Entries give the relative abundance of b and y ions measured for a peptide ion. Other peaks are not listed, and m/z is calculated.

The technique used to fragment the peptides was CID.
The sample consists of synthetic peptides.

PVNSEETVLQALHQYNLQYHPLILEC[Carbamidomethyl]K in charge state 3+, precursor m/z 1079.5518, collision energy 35
    307.143 | 0.03 [y2+]
    311.171 | 0.03 [b3+]
    331.681 | 0.01 [y5++]
    398.203 | 0.05 [b4+]
    436.186 | 0.08 [y3+]
    505.279 | 0.01 [y8++]
    527.246 | 0.08 [b5+]
    549.270 | 0.16 [y4+]
    586.810 | 0.05 [y9++]
    650.840 | 0.05 [y10++]
    656.289 | 0.13 [b6+]
    662.354 | 0.09 [y5+]
    707.382 | 0.06 [y11++]
    709.867 | 0.07 [b13++]
    757.336 | 0.13 [b7+]
    764.403 | 0.12 [y12++]
    773.897 | 0.08 [b14++]
    775.438 | 0.09 [y6+]
    855.428 | 0.12 [b15++]
    856.405 | 0.14 [b8+]
    872.491 | 0.97 [y7+]
    909.964 | 0.17 [y14++]
    912.450 | 0.08 [b16++]
    968.992 | 0.20 [b17++]
    969.489 | 0.27 [b9+]
    978.493 | 0.72 [y15++]
    1009.550 | 0.45 [y8+]
    1033.021 | 0.15 [b18++]
    1035.036 | 0.24 [y16++]
    1070.554 | 0.69 [y17++]
    1097.547 | 0.08 [b10+]
    1114.553 | 0.16 [b19++]
    1134.583 | 0.40 [y18++]
    1168.584 | 0.24 [b11+]
    1172.613 | 0.38 [y9+]
    1183.082 | 0.84 [b20++]
    1191.125 | 0.44 [y19++]
    1231.609 | 0.15 [b21++]
    1240.660 | 0.46 [y20++]
    1281.668 | 0.14 [b12+]
    1288.151 | 0.19 [b22++]
    1291.183 | 0.62 [y21++]
    1300.672 | 0.19 [y10+]
    1344.693 | 0.53 [b23++]
    1355.705 | 0.77 [y22++]
    1401.235 | 0.40 [b24++]
    1413.756 | 0.12 [y11+]
    1418.727 | 0.15 [b13+]
    1420.226 | 0.19 [y23++]
    1465.756 | 0.77 [b25++]
    1520.763 | 1.00 [y25++]
    1527.799 | 0.14 [y12+]
    1545.771 | 0.12 [b26++]
    1546.786 | 0.08 [b14+]
    1690.862 | 0.08 [y13+]
    1709.849 | 0.09 [b15+]
    1818.921 | 0.06 [y14+]
    1823.892 | 0.03 [b16+]
    1936.976 | 0.03 [b17+]
    1955.980 | 0.03 [y15+]

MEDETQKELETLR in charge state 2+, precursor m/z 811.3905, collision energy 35
    261.090 | 0.08 [b2+]
    288.203 | 0.06 [y2+]
    376.117 | 0.18 [b3+]
    389.251 | 0.45 [y3+]
    496.205 | 0.01 [b8++]
    505.160 | 0.13 [b4+]
    518.293 | 0.38 [y4+]
    606.208 | 0.35 [b5+]
    617.269 | 0.02 [b10++]
    631.377 | 0.79 [y5+]
    667.793 | 0.01 [b11++]
    724.335 | 0.01 [b12++]
    734.266 | 0.12 [b6+]
    745.870 | 0.06 [y12++]
    760.420 | 1.00 [y6+]
    862.361 | 0.05 [b7+]
    888.515 | 0.82 [y7+]
    991.404 | 0.21 [b8+]
    1016.573 | 0.35 [y8+]
    1104.488 | 0.08 [b9+]
    1117.621 | 0.41 [y9+]
    1233.530 | 0.11 [b10+]
    1246.664 | 0.05 [y10+]
    1334.578 | 0.01 [b11+]
    1361.691 | 0.07 [y11+]
    1447.662 | 0.01 [b12+]
    1490.733 | 0.01 [y12+]

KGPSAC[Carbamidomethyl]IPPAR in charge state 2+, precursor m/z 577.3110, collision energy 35
    175.119 | 0.08 [y1+]
    186.124 | 0.02 [b2+]
    221.126 | 0.01 [b5++]
    246.156 | 0.02 [y2+]
    277.176 | 0.01 [y5++]
    283.176 | 0.04 [b3+]
    301.142 | 0.02 [b6++]
    343.209 | 0.08 [y3+]
    357.192 | 0.04 [y6++]
    357.684 | 0.04 [b7++]
    370.208 | 0.03 [b4+]
    392.710 | 0.02 [y7++]
    406.210 | 0.06 [b8++]
    436.226 | 0.03 [y8++]
    440.262 | 1.00 [y4+]
    441.246 | 0.26 [b5+]
    484.753 | 0.50 [y9++]
    490.255 | 0.16 [b10++]
    513.263 | 0.52 [y10++]
    553.346 | 0.26 [y5+]
    601.276 | 0.03 [b6+]
    713.376 | 0.38 [y6+]
    714.360 | 0.46 [b7+]
    784.413 | 0.21 [y7+]
    811.413 | 0.03 [b8+]
    871.445 | 0.13 [y8+]
    908.466 | 0.01 [b9+]
    968.498 | 0.15 [y9+]
    979.503 | 0.15 [b10+]
    1025.520 | 0.62 [y10+]

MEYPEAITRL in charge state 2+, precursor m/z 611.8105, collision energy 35
    261.090 | 0.38 [b2+]
    287.190 | 0.01 [y5++]
    288.203 | 0.03 [y2+]
    389.251 | 0.15 [y3+]
    400.237 | 0.10 [y7++]
    424.154 | 0.43 [b3+]
    481.769 | 0.70 [y8++]
    502.335 | 0.08 [y4+]
    521.206 | 0.02 [b4+]
    546.263 | 0.36 [b9++]
    546.290 | 0.36 [y9++]
    573.372 | 0.06 [y5+]
    650.249 | 0.02 [b5+]
    702.414 | 0.04 [y6+]
    721.286 | 0.05 [b6+]
    799.467 | 1.00 [y7+]
    834.370 | 0.09 [b7+]
    935.418 | 0.02 [b8+]
    962.531 | 0.40 [y8+]
    1091.519 | 0.04 [b9+]
    1091.573 | 0.04 [y9+]

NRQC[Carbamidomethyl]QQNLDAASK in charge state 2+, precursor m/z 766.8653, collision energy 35
    234.145 | 0.08 [y2+]
    271.151 | 0.05 [b2+]
    305.182 | 0.10 [y3+]
    376.219 | 0.51 [y4+]
    399.210 | 0.07 [b3+]
    465.204 | 0.01 [b7++]
    491.246 | 0.12 [y5+]
    521.746 | 0.05 [b8++]
    559.241 | 0.07 [b4+]
    579.259 | 0.06 [b9++]
    604.330 | 0.10 [y6+]
    614.778 | 0.20 [b10++]
    650.297 | 0.14 [b11++]
    687.299 | 0.17 [b5+]
    693.813 | 0.16 [b12++]
    709.844 | 0.10 [y12++]
    718.373 | 0.24 [y7+]
    815.358 | 0.31 [b6+]
    846.432 | 0.04 [y8+]
    929.401 | 0.17 [b7+]
    974.490 | 0.01 [y9+]
    1042.485 | 0.32 [b8+]
    1134.521 | 0.05 [y10+]
    1157.512 | 1.00 [b9+]
    1228.549 | 0.31 [b10+]
    1262.579 | 0.05 [y11+]
    1299.586 | 0.36 [b11+]
    1386.618 | 0.18 [b12+]

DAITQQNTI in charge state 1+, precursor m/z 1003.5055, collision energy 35
    300.155 | 0.02 [b3+]
    347.193 | 0.01 [y3+]
    401.203 | 0.04 [b4+]
    475.251 | 0.17 [y4+]
    529.262 | 0.07 [b5+]
    603.310 | 0.16 [y5+]
    657.320 | 0.33 [b6+]
    704.357 | 0.44 [y6+]
    771.363 | 0.31 [b7+]
    817.441 | 0.12 [y7+]
    872.411 | 1.00 [b8+]
    888.479 | 0.01 [y8+]

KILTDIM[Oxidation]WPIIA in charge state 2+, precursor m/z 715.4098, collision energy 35
    203.139 | 0.01 [y2+]
    242.186 | 0.01 [b2+]
    316.223 | 0.01 [y3+]
    355.270 | 0.03 [b3+]
    413.276 | 0.16 [y4+]
    416.236 | 0.01 [b7++]
    456.318 | 0.04 [b4+]
    509.276 | 0.01 [b8++]
    557.802 | 0.07 [b9++]
    571.345 | 0.04 [b5+]
    599.355 | 0.09 [y5+]
    614.344 | 0.24 [b10++]
    670.886 | 1.00 [b11++]
    684.429 | 0.12 [b6+]
    746.391 | 0.04 [y6+]
    831.464 | 0.11 [b7+]
    859.475 | 0.02 [y7+]
    974.502 | 0.02 [y8+]
    1017.544 | 0.34 [b8+]
    1075.549 | 0.04 [y9+]
    1114.597 | 0.01 [b9+]
    1188.633 | 0.02 [y10+]
    1227.681 | 0.27 [b10+]
    1301.717 | 0.01 [y11+]
    1340.765 | 0.01 [b11+]

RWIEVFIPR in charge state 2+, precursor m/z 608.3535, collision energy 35
    175.119 | 0.04 [y1+]
    272.172 | 0.26 [y2+]
    293.161 | 0.01 [b4++]
    316.200 | 0.03 [y5++]
    343.188 | 0.04 [b2+]
    380.721 | 0.01 [y6++]
    385.256 | 0.05 [y3+]
    416.229 | 0.01 [b6++]
    437.263 | 0.01 [y7++]
    456.272 | 0.04 [b3+]
    472.771 | 0.06 [b7++]
    521.298 | 0.02 [b8++]
    530.303 | 0.10 [y8++]
    532.324 | 0.12 [y4+]
    585.314 | 0.67 [b4+]
    631.393 | 0.76 [y5+]
    684.383 | 0.16 [b5+]
    760.435 | 0.24 [y6+]
    831.451 | 0.42 [b6+]
    873.519 | 0.38 [y7+]
    944.535 | 1.00 [b7+]
    1041.588 | 0.14 [b8+]
    1059.599 | 0.79 [y8+]

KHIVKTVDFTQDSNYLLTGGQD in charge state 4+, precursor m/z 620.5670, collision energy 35
    190.126 | 0.01 [b3++]
    202.808 | 0.01 [b5+++]
    262.103 | 0.04 [y2+]
    266.161 | 0.01 [b2+]
    307.855 | 0.01 [b8+++]
    319.125 | 0.02 [y3+]
    354.232 | 0.01 [b6++]
    356.878 | 0.02 [b9+++]
    376.146 | 0.07 [y4+]
    379.245 | 0.02 [b3+]
    433.247 | 0.04 [b11+++]
    461.279 | 0.06 [b8++]
    471.589 | 0.08 [b12+++]
    477.194 | 0.19 [y5+]
    478.314 | 0.07 [b4+]
    500.600 | 0.09 [b13+++]
    534.814 | 0.04 [b9++]
    538.614 | 0.08 [b14+++]
    585.338 | 0.08 [b10++]
    590.278 | 0.44 [y6+]
    592.969 | 1.00 [b15+++]
    606.409 | 0.05 [b5+]
    630.663 | 0.25 [b16+++]
    649.367 | 0.04 [b11++]
    668.358 | 0.55 [b17+++]
    702.041 | 0.63 [b18+++]
    703.362 | 0.25 [y7+]
    707.456 | 0.05 [b6+]
    721.048 | 0.09 [b19+++]
    740.055 | 0.21 [b20+++]
    750.396 | 0.07 [b13++]
    782.741 | 0.61 [b21+++]
    784.389 | 0.09 [y21+++]
    807.418 | 0.26 [b14++]
    866.425 | 0.10 [y8+]
    888.949 | 0.58 [b15++]
    921.552 | 0.01 [b8+]
    945.491 | 0.21 [b16++]
    980.468 | 0.04 [y9+]
    1001.474 | 0.01 [y18++]
    1002.033 | 0.09 [b17++]
    1052.557 | 0.02 [b18++]
    1067.500 | 0.01 [y10+]
    1068.620 | 0.01 [b9+]
    1081.068 | 0.01 [b19++]
    1107.550 | 0.01 [y20++]
    1109.579 | 0.01 [b20++]
    1176.079 | 0.01 [y21++]
    1182.527 | 0.01 [y11+]
    1297.726 | 0.01 [b11+]

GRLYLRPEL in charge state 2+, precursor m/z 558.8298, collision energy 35
    214.130 | 0.19 [b2+]
    261.145 | 0.01 [y2+]
    302.184 | 0.01 [b5++]
    314.195 | 0.01 [y5++]
    327.214 | 0.06 [b3+]
    358.197 | 0.51 [y3+]
    380.235 | 0.86 [b6++]
    395.727 | 0.01 [y6++]
    428.761 | 0.10 [b7++]
    452.269 | 0.01 [y7++]
    490.277 | 0.11 [b4+]
    493.283 | 1.00 [b8++]
    514.298 | 0.32 [y4+]
    530.319 | 0.31 [y8++]
    603.361 | 0.28 [b5+]
    627.382 | 0.38 [y5+]
    759.462 | 0.18 [b6+]
    790.446 | 0.57 [y6+]
    856.515 | 0.01 [b7+]
    903.530 | 0.68 [y7+]
    985.558 | 0.01 [b8+]

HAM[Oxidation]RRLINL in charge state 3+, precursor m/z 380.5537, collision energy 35
    132.102 | 0.01 [y1+]
    209.103 | 0.01 [b2+]
    246.145 | 0.01 [y2+]
    256.624 | 0.01 [b4++]
    314.711 | 0.01 [y5++]
    334.674 | 0.01 [b5++]
    359.229 | 1.00 [y3+]
    391.216 | 0.01 [b6++]
    392.761 | 0.01 [y6++]
    447.758 | 0.01 [b7++]
    466.279 | 0.01 [y7++]
    472.313 | 0.01 [y4+]
    501.797 | 0.04 [y8++]
    504.780 | 0.17 [b8++]
    512.240 | 0.01 [b4+]
    628.414 | 0.01 [y5+]
    784.515 | 0.01 [y6+]

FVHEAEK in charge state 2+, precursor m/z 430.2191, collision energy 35
    147.113 | 0.09 [y1+]
    247.144 | 0.20 [b2+]
    276.155 | 0.03 [y2+]
    307.151 | 0.90 [y5++]
    347.193 | 0.10 [y3+]
    357.166 | 0.03 [b6++]
    384.203 | 0.15 [b3+]
    476.235 | 0.10 [y4+]
    513.246 | 0.09 [b4+]
    584.283 | 0.03 [b5+]
    613.294 | 1.00 [y5+]
    712.362 | 0.09 [y6+]
    713.325 | 0.18 [b6+]

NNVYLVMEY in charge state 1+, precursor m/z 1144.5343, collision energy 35
    328.162 | 0.02 [b3+]
    442.164 | 0.02 [y3+]
    491.225 | 0.03 [b4+]
    541.233 | 0.01 [y4+]
    604.309 | 0.19 [b5+]
    654.317 | 0.07 [y5+]
    703.377 | 0.65 [b6+]
    817.380 | 0.54 [y6+]
    834.418 | 0.37 [b7+]
    916.448 | 0.03 [y7+]
    963.460 | 1.00 [b8+]